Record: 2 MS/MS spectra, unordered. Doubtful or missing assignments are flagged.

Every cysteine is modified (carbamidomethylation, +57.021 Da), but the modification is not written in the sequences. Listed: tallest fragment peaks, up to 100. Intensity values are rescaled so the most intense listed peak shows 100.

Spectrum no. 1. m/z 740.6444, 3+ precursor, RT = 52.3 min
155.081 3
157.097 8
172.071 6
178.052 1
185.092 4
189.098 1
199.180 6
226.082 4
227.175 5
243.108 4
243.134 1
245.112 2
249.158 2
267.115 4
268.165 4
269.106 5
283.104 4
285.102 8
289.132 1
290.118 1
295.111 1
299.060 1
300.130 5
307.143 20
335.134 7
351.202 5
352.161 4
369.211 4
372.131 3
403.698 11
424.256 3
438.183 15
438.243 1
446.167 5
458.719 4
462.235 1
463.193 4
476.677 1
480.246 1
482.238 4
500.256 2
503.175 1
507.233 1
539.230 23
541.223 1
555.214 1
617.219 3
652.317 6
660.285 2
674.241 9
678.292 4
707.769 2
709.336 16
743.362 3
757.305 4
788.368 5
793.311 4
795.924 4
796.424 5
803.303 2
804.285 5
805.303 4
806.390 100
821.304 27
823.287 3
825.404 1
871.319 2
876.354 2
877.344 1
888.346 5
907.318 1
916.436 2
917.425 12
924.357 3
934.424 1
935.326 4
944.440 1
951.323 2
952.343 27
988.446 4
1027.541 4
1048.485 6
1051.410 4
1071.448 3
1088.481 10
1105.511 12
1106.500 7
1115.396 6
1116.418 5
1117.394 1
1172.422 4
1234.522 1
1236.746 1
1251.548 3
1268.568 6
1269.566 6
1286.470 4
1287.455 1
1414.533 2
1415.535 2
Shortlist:
1. M[Oxidation]HSMNGFMYGNQPGLTMCK, 0.80
2. MHSM[Oxidation]NGFMYGNQPGLTMCK, 0.20
Protein: Ceruloplasmin (CP, P00450)
Position in protein: 620-638
Protein's organism: Homo sapiens
Explained peaks for the leading candidate: int. PG at 155.081 | int. NG at 172.071 | int. NQ at 243.108 | int. MY-CO at 267.115 | int. PGL at 268.165 | b2 at 285.102 | y2-H2O at 289.132 | y2-NH3 at 290.118 | int. MY at 295.111 | int. GNQ at 300.130 | y2 at 307.143 | int. YGN at 335.134 | int. PGLT at 369.211 | b3 at 372.131 | y7^2 at 403.698 | y3 at 438.183 | y8-H2O^2 at 458.719 | int. YGNQ at 463.193 | b8^2 at 476.677 | int. PGLTM at 500.256 | b4 at 503.175 | y4 at 539.230 | b5 at 617.219 | y5 at 652.317 | int. PGLTMC at 660.285 | b6 at 674.241 | b12^2 at 707.769 | y6 at 709.336 | b7-CH4SO at 757.305 | y7-H2O at 788.368 | a7 at 793.311 | b7-H2O at 803.303 | b7-NH3 at 804.285 | y7 at 806.390 | b7 at 821.304 | b8-CH4SO at 888.346 | y8-H2O at 916.436 | y8-NH3 at 917.425 | a8 at 924.357 | b8-NH3 at 935.326 | b8 at 952.343 | y9 at 1048.485 | b9-CH4SO at 1051.410 | y10-NH3 at 1088.481 | y10 at 1105.511 | b9 at 1115.396 | b10 at 1172.422 | y11-NH3 at 1251.548 | y11 at 1268.568 | y11 13C at 1269.566 | b11 at 1286.470 | b12 at 1414.533 | b12 13C at 1415.535

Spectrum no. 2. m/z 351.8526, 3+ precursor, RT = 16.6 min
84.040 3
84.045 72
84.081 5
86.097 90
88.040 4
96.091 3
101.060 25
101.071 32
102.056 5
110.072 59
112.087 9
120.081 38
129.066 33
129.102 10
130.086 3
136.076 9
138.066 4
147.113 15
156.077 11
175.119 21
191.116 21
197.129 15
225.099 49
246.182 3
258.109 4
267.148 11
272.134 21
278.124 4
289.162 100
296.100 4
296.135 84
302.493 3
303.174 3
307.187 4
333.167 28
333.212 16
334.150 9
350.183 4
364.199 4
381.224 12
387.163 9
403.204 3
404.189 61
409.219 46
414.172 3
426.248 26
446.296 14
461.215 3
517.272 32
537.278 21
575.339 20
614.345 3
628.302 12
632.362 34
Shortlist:
1. HSQAIVENR, 0.80
Explained peaks: Imm-E-H2O at 84.045 | Imm-L/I at 86.097 | Imm-Q at 101.071 | Imm-E at 102.056 | Imm-H at 110.072 | Imm-R-NH3 at 112.087 | y1 at 175.119 | b2 at 225.099 | y2-NH3 at 272.134 | y2 at 289.162 | y4 at 517.272 | b5 at 537.278

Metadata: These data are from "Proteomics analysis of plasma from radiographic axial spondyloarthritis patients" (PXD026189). This one is from Homo sapiens. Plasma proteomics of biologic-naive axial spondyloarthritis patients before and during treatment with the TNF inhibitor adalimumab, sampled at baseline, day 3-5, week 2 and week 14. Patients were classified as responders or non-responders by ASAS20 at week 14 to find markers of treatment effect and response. Digestion of the proteins employed trypsin. For these measurements the instrument was Q Exactive HF.